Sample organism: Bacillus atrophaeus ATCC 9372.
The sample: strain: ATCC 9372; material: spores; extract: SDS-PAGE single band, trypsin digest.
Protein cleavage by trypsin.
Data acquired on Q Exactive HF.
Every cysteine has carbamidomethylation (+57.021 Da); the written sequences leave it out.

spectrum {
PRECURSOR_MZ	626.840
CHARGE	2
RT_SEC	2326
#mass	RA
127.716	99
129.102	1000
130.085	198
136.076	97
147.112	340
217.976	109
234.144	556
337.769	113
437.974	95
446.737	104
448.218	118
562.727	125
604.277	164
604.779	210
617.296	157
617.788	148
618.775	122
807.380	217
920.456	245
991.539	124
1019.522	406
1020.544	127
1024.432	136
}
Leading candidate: MKDRFELVSK (fairly high)
Modified residues: none
Calculated mass: 1251.6645 Da
Intensity explained: 62%
Species: Bacillus atrophaeus
Order not shown by the fragments: M1-E6
Assigned peaks:
y1-H2O: 129.102
y1-NH3: 130.085
y1: 147.112
y2: 234.144
b6: 807.380
b7: 920.456
a8: 991.539
b8: 1019.522